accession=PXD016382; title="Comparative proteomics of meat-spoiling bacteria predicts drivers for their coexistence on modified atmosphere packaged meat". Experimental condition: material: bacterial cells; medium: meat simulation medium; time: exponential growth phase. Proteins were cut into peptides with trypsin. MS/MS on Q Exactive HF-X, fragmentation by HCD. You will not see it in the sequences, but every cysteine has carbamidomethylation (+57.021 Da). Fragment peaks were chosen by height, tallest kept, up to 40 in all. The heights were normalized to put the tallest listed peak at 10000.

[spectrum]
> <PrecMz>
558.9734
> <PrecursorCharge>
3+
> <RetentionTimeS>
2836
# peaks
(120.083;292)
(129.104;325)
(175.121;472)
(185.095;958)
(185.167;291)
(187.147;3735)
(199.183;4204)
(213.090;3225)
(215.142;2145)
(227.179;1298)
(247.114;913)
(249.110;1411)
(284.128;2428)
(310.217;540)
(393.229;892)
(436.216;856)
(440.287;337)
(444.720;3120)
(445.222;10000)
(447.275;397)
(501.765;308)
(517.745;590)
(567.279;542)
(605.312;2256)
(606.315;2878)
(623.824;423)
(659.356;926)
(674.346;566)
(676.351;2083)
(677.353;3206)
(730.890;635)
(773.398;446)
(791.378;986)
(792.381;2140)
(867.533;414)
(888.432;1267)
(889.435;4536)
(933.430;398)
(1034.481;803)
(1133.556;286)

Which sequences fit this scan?
TLLTLVTCNPDGSKR
How sure: 99%

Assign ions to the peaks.
175.121,y1
187.147,a2
215.142,b2
310.217,b3-H2O
447.275,y4
517.745,y9++
567.279,y10++
623.824,y11++
659.356,y6
674.346,y12++
730.890,y13++
773.398,y7
933.430,y8
1034.481,y9
1133.556,y10

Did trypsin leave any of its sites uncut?
1 in total, after K14.

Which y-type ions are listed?
y1, y4, y6, y7, y8, y9, y10, y11, y12 and y13.